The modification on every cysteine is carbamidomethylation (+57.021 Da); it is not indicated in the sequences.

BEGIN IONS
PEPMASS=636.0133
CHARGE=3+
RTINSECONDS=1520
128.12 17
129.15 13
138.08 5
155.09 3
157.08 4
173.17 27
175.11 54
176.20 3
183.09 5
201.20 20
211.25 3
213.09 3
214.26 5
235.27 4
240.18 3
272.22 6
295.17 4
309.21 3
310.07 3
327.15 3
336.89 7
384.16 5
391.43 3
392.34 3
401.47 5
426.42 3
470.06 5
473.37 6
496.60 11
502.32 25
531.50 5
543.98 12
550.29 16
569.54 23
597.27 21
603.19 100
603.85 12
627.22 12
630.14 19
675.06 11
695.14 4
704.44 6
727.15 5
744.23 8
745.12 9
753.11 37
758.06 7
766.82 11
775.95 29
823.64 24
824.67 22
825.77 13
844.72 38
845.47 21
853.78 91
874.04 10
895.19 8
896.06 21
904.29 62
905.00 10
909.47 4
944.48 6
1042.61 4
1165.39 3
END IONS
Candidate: VTGGSPHAIREEELVRR
Estimated confidence: 99%
Alternatives: -
Modifications: none
Elemental formula: C80H136N28O26
Error: +0.0 ppm
Matched intensity: 57%
Bond coverage: 8 of 16
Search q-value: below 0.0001
Observed mass: 1905.018 Da
Residues whose order the peaks leave open: G3-S5, H7-I9, R10-E12, L14-R16
What each peak is: y1 175.11, y4^2+ 272.22, y5^2+ 336.89, y8^2+ 543.98, y11^2+ 704.44, y12^2+ 753.11, y12^3+ 502.32, y15^2+ 853.78, y15^3+ 569.54, y16^2+ 904.29, y16^3+ 603.19, b2 201.20, y1-H2O 157.08, y15-H2O^2+ 844.72, b2-H2O 183.09, b3-H2O 240.18, b5-H2O 384.16, a2 173.17, precursor-H2O^3+ 630.14

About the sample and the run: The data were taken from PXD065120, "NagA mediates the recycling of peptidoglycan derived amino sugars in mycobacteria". Sample from Mycolicibacterium smegmatis. The digest was prepared with trypsin. Data acquired on Orbitrap Fusion. Fragment tolerance: 0.5 m/z.